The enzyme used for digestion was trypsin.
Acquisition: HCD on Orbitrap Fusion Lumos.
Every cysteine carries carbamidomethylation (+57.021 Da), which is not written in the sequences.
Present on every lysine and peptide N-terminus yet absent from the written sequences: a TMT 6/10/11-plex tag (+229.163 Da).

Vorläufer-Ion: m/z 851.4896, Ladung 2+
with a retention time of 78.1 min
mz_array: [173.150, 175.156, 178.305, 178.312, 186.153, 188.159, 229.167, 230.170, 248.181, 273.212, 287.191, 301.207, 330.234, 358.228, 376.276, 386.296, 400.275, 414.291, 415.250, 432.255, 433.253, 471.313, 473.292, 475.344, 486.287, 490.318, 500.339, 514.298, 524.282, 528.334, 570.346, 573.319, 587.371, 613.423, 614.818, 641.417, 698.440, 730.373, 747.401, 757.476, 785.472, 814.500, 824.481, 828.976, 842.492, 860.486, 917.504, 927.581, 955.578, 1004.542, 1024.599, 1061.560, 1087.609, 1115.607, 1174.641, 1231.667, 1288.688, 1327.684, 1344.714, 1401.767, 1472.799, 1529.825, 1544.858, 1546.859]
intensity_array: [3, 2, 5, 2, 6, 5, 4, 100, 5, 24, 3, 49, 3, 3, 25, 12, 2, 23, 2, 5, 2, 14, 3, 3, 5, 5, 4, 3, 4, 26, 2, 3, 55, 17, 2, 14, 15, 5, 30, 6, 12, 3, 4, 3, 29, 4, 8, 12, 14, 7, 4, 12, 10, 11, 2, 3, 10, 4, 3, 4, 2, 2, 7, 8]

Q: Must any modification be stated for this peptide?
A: No.

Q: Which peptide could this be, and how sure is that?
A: ALGGLGSGICPNK, near certain, 99%

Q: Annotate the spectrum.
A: y1 (376.276) | y2 (490.318) | y3 (587.371) | y4 (747.401) | y5 (860.486) | y6 (917.504) | y7 (1004.542) | y8 (1061.560) | y9 (1174.641) | y10 (1231.667) | y11 (1288.688) | y12 (1401.767) | b1 (301.207) | b2 (414.291) | b3 (471.313) | b4 (528.334) | b5 (641.417) | b6 (698.440) | b7 (785.472) | b8 (842.492) | b9 (955.578) | b10 (1115.607) | y2-NH3 (473.292) | y3-NH3 (570.346) | y4-NH3 (730.373) | b8-H2O (824.481) | a1 (273.212) | a2 (386.296) | a4 (500.339) | a5 (613.423) | a7 (757.476) | a8 (814.500) | a9 (927.581) | a10 (1087.609) | intact tag (230.170)

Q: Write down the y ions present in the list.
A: y1, y2, y3, y4, y5, y6, y7, y8, y9, y10, y11 and y12.

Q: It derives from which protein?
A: Carbamoyl-phosphate synthase [ammonia], mitochondrial (Cps1, Q8C196), residues 591 to 603.

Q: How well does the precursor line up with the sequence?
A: Referenced to the computed m/z of 851.4897, the error is -0.2 ppm.